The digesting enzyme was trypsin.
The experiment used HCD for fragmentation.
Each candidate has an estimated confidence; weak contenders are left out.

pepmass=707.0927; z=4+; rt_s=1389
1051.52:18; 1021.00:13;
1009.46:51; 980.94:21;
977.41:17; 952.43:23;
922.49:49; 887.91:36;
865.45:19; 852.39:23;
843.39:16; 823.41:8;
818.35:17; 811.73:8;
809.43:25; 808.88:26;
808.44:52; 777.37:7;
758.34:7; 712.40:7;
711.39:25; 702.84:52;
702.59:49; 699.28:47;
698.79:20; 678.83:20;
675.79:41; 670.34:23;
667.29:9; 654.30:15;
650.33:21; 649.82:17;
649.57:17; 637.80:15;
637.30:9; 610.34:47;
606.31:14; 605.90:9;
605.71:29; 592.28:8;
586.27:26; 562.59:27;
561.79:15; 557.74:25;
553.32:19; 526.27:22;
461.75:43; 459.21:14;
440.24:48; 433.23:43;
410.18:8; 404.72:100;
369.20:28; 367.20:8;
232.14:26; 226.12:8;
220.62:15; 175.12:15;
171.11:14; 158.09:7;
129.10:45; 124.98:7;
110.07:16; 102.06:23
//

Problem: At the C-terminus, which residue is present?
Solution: Arginine, R.

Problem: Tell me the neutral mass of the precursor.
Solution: That works out to 2824.342 Da: (m/z − 1.00728) × 4.

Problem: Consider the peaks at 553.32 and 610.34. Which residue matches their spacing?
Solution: Between the peaks lies a gap of 57.02, matching glycine (G), for which the residue mass is 57.02.

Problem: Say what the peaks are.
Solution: y1 +R 175.12, y2 +G 232.14, y3 +H 369.20, y4 +A 440.24, y4++ 220.62, y5 +L 553.32, y6 +G 610.34, y7 +T 711.39, y8 +P 808.44, y8++ 404.72, y9++ +G 433.23, y10 +G 922.49, y10++ 461.75, y11 +E 1051.52, y11++ 526.27, y12++ +A 561.79, y29++++ 649.57, b7 818.35, b8++ +V 459.21, b13++ 637.30, b18++ 808.88, b19++ +S 852.39, b20++ +A 887.91, b20+++ 592.28, b21++ +E 952.43, b22++ +G 980.94, b22+++ 654.30, b23++ +G 1009.46, b26+++ +PTG 758.34, y1-NH3 158.09, b19-H2O++ 843.39, prec-H2O++++ 702.59, prec-NH3++++ 702.84, int GL 171.11, E immonium 102.06, H immonium 110.07, y29++++ M+1 649.82

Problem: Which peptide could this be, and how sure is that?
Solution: DDKKDTDVGGGGKGTGGASAEGGPTGLAHGR
Probability: 99%